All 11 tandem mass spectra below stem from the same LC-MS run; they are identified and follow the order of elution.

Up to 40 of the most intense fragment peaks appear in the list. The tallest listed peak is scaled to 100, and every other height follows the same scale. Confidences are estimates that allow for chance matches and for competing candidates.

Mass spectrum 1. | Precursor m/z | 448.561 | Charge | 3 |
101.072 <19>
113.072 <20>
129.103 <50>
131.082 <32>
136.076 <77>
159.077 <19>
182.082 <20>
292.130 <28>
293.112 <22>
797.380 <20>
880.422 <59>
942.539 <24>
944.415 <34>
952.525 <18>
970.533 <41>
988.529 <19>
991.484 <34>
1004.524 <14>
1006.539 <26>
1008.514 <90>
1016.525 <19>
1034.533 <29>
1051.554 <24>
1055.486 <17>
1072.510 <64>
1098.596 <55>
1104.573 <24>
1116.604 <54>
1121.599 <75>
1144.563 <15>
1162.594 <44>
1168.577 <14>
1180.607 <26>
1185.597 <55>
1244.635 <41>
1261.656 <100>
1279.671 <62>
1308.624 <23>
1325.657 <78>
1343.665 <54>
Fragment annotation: 101.072 (immonium Q), 131.082 (a2), 136.076 (immonium Y), 159.077 (b2), 182.082 (y1), 292.130 (y2-H2O), 293.112 (y2-NH3), 797.380 (y6), 880.422 (y7-CH4SO), 944.415 (y7), 970.533 (b9-CH4SO), 1006.539 (a9), 1008.514 (y8-CH4SO), 1016.525 (b9-H2O), 1034.533 (b9), 1055.486 (y8-NH3), 1072.510 (y8), 1098.596 (b10-CH4SO), 1121.599 (y9-CH4SO), 1162.594 (b10), 1168.577 (y9-NH3), 1185.597 (y9), 1343.665 (p)
Top hit: GTLKM[Oxidation]GHRHQY, 99%
Modified residues: oxidation on M5
Theoretical neutral mass: 1342.6564 Da
Organism: Homo sapiens
Order not fixed by the main ion series: G1-T2, G6-H9

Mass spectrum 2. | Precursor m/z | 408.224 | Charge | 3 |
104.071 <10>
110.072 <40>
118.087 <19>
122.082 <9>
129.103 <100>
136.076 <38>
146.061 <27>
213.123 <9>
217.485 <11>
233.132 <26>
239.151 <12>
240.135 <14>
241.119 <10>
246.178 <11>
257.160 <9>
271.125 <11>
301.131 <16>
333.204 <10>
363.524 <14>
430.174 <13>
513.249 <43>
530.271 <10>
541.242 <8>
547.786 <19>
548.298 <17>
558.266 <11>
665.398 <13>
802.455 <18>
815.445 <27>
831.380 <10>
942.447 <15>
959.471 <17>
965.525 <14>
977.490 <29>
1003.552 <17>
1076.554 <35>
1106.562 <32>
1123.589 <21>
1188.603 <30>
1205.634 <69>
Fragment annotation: 110.072 (immonium H), 118.087 (y1), 136.076 (immonium Y), 240.135 (b2-H2O), 241.119 (b2-NH3), 246.178 (y2), 271.125 (b4-NH3^2+), 333.204 (y5^2+), 430.174 (EYH internal), 530.271 (a4), 541.242 (b4-NH3), 547.786 (y8^2+), 558.266 (b4), 665.398 (y5), 802.455 (y6), 959.471 (b7-H2O), 965.525 (y7), 977.490 (b7), 1076.554 (y8-H2O)
Top hit: KEYHYKQKV, 99%
Modified residues: none
Theoretical neutral mass: 1221.6506 Da
Organism: Homo sapiens
Order not fixed by the main ion series: Y5-Q7

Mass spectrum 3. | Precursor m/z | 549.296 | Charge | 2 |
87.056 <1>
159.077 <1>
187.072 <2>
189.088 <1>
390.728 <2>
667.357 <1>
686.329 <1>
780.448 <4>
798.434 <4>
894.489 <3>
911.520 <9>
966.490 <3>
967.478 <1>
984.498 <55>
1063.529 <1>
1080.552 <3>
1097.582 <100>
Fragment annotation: 87.056 (immonium N), 159.077 (a2), 187.072 (b2), 390.728 (y6-NH3^2+), 780.448 (y6-NH3), 894.489 (y7-NH3), 911.520 (y7), 966.490 (b8), 1097.582 (p)
Top hit: GENPQRQRI, 90%
Modified residues: none
Theoretical neutral mass: 1096.5738 Da
Organism: Homo sapiens
Order not fixed by the main ion series: G1-E2, N3-R8

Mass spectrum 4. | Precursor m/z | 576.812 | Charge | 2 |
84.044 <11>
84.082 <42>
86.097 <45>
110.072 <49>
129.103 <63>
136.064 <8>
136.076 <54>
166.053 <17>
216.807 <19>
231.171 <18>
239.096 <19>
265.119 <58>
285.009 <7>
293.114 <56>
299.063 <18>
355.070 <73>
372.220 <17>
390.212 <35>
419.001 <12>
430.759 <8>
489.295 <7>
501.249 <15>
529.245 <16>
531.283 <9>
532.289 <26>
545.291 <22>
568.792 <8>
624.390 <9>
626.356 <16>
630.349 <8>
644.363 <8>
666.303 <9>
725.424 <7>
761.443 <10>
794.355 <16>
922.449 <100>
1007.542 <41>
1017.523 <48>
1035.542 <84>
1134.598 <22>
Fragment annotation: 84.044 (immonium E-H2O), 84.082 (immonium K-NH3), 86.097 (immonium L/I), 110.072 (immonium H), 136.076 (immonium Y), 231.171 (y2), 265.119 (b4^2+), 293.114 (b2), 430.759 (y7^2+), 501.249 (a4), 529.245 (b4), 531.283 (HHQK internal), 624.390 (y5), 666.303 (b5), 761.443 (y6), 794.355 (b6), 922.449 (b7), 1007.542 (a8), 1017.523 (b8-H2O), 1035.542 (b8)
Top hit: YEVHHQKLV, 99%
Modified residues: none
Theoretical neutral mass: 1151.6087 Da
Organism: Homo sapiens
Order not fixed by the main ion series: Y1-E2

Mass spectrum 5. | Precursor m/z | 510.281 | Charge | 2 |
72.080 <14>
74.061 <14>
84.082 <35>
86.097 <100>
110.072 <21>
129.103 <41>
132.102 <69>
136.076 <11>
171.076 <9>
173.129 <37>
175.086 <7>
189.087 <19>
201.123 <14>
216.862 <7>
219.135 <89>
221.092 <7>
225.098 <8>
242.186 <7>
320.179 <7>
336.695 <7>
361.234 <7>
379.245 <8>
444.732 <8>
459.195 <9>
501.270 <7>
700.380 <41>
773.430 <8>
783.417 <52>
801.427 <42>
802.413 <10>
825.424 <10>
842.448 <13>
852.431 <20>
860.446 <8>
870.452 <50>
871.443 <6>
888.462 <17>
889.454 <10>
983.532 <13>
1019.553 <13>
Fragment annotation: 74.061 (immonium T), 84.082 (immonium K-NH3), 86.097 (immonium L/I), 110.072 (immonium H), 132.102 (y1), 136.076 (immonium Y), 171.076 (TS-H2O internal), 189.087 (TS internal), 201.123 (y2-H2O), 219.135 (y2), 225.098 (HS internal), 242.186 (b2), 320.179 (y3), 361.234 (b3-H2O), 379.245 (b3), 444.732 (b8^2+), 501.270 (p-H2O^2+), 700.380 (b6), 773.430 (a7), 783.417 (b7-H2O), 801.427 (b7), 870.452 (b8-H2O), 871.443 (b8-NH3), 888.462 (b8), 1019.553 (p)
Top hit: KLHSYATSI, 99%
Modified residues: none
Theoretical neutral mass: 1018.5447 Da
Organism: Homo sapiens
Order not fixed by the main ion series: K1-L2, S4-A6

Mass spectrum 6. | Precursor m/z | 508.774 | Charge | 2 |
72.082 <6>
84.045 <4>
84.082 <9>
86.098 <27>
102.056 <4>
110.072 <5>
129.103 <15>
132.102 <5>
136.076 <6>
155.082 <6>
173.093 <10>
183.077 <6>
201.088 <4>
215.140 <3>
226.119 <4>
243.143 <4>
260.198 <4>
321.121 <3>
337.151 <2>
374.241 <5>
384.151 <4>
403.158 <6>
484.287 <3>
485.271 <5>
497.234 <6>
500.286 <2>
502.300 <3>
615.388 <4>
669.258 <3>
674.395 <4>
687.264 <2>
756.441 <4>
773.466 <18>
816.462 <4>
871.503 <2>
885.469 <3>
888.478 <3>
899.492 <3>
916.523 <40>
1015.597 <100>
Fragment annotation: 84.045 (immonium E-H2O), 84.082 (immonium K-NH3), 86.098 (immonium L/I), 102.056 (a1), 132.102 (y1), 173.093 (a2), 183.077 (b2-H2O), 201.088 (b2), 243.143 (y4-NH3^2+), 260.198 (y2), 374.241 (y3), 384.151 (b4-H2O), 484.287 (y4-H2O), 485.271 (y4-NH3), 497.234 (b5-H2O), 502.300 (y4), 615.388 (y5), 816.462 (y7)
Top hit: EASNLQNKL, 99%
Modified residues: none
Theoretical neutral mass: 1015.5298 Da
Organism: Homo sapiens
Order not fixed by the main ion series: E1-A2, S3-N4

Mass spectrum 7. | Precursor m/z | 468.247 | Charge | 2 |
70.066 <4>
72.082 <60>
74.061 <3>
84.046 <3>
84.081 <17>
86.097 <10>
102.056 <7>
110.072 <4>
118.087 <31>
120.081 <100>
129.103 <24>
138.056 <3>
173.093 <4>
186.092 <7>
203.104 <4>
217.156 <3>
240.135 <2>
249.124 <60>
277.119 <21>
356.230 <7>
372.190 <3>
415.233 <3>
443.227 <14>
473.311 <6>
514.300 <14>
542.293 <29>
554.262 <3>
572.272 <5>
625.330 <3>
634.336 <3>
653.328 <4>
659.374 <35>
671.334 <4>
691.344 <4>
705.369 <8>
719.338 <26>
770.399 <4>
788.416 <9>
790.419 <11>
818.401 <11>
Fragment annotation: 72.082 (immonium V), 84.046 (immonium E-H2O), 84.081 (immonium K-NH3), 102.056 (immonium E), 118.087 (y1), 120.081 (immonium F), 217.156 (y2), 249.124 (a2), 277.119 (b2), 356.230 (KGAV internal), 372.190 (GEKG internal), 473.311 (y5), 659.374 (y7), 691.344 (a7), 719.338 (b7), 770.399 (y8-H2O), 788.416 (y8), 818.401 (b8)
Top hit: FEGEKGAVV, 99%
Modified residues: none
Theoretical neutral mass: 934.4760 Da
Organism: Homo sapiens
Order not fixed by the main ion series: G3-E4, K5-A7

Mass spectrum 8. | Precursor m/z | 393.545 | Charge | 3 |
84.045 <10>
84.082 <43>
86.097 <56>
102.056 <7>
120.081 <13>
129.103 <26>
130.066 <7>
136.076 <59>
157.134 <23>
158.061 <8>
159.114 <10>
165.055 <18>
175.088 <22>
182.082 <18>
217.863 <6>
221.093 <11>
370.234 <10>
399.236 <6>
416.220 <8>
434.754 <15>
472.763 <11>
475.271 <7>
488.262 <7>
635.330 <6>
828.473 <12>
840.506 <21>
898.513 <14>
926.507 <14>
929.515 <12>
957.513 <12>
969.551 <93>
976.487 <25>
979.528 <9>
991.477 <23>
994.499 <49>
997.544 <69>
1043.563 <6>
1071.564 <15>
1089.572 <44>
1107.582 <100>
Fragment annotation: 84.045 (immonium E-H2O), 86.097 (immonium L/I), 102.056 (immonium E), 136.076 (immonium Y), 157.134 (a2), 182.082 (y1), 370.234 (b6^2+), 399.236 (RLE internal), 434.754 (b7^2+), 969.551 (a8), 976.487 (y7-H2O), 979.528 (b8-H2O), 994.499 (y7), 997.544 (b8), 1089.572 (y8-H2O), 1107.582 (y8)
Top hit: ALRLEREEY, 99%
Modified residues: none
Theoretical neutral mass: 1177.6091 Da
Organism: Homo sapiens
Order not fixed by the main ion series: R3-R6

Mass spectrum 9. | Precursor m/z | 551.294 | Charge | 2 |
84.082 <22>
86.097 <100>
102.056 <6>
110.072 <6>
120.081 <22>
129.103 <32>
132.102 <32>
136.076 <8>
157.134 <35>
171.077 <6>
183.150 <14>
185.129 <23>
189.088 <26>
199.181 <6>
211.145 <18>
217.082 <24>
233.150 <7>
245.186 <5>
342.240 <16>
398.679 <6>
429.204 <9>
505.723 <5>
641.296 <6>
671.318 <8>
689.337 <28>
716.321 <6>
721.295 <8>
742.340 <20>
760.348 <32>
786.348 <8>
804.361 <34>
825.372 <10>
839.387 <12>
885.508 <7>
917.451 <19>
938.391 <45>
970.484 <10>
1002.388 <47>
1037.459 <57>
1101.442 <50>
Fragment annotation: 84.082 (immonium K-NH3), 86.097 (immonium L/I), 102.056 (immonium E), 132.102 (y1), 189.088 (a2), 217.082 (b2), 245.186 (y2), 342.240 (y3), 429.204 (b8^2+), 641.296 (b6-H2O), 742.340 (b7-H2O), 760.348 (b7), 839.387 (b8-H2O), 885.508 (y8), 970.484 (b9)
Top hit: SEENKATPLI, 90%
Modified residues: none
Theoretical neutral mass: 1100.5714 Da
Organism: Homo sapiens
Order not fixed by the main ion series: S1-E2, E3-T7

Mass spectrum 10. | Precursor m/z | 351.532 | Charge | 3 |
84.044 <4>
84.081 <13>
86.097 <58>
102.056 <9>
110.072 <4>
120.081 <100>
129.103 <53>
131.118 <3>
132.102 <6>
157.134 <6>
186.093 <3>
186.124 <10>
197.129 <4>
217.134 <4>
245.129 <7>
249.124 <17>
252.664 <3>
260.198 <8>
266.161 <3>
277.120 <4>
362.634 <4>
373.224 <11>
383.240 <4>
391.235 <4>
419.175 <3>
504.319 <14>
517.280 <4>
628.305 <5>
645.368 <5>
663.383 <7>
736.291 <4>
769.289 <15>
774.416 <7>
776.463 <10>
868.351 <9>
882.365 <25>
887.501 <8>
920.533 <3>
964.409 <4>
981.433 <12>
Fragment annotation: 84.044 (immonium E-H2O), 84.081 (immonium K-NH3), 86.097 (immonium L/I), 102.056 (immonium E), 120.081 (immonium F), 132.102 (y1), 186.124 (GK internal), 217.134 (PF-CO internal), 245.129 (PF internal), 249.124 (a2), 252.664 (y4^2+), 260.198 (y2), 277.120 (b2), 373.224 (KPF internal), 504.319 (y4), 628.305 (b6-H2O), 776.463 (y7), 887.501 (y8-H2O)
Top hit: FESGKPFKI, 98%
Modified residues: none
Theoretical neutral mass: 1051.5702 Da
Organism: Homo sapiens
Order not fixed by the main ion series: F1-E2, S3-K5, P6-F7

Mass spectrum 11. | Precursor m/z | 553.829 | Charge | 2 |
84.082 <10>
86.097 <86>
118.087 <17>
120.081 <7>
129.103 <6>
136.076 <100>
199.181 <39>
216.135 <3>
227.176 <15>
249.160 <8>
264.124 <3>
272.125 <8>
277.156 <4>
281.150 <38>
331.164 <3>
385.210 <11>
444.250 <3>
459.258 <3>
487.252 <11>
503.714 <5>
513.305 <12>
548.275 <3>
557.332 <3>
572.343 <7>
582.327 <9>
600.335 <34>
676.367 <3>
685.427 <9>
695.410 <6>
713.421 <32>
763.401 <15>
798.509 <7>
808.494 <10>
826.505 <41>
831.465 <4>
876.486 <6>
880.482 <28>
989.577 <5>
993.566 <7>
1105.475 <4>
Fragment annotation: 84.082 (immonium K-NH3), 86.097 (immonium L/I), 118.087 (y1), 136.076 (immonium Y), 199.181 (a2), 216.135 (SK internal), 227.176 (b2), 249.160 (LY-CO internal), 272.125 (DGV internal), 277.156 (LY internal), 281.150 (y2), 331.164 (SKD internal), 385.210 (DGVL internal), 444.250 (LSKD internal), 557.332 (b5), 685.427 (a7), 695.410 (b7-H2O), 713.421 (b7), 798.509 (a8), 808.494 (b8-H2O), 826.505 (b8), 880.482 (y8), 989.577 (b9), 993.566 (y9)
Top hit: ILSKDGVLYV, 99%
Modified residues: none
Theoretical neutral mass: 1105.6383 Da
Organism: Homo sapiens
Order not fixed by the main ion series: S3-D5, G6-V7

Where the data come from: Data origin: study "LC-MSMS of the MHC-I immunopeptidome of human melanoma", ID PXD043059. Derived from Homo sapiens. Protease digestion: not performed. The data come from orbitrap.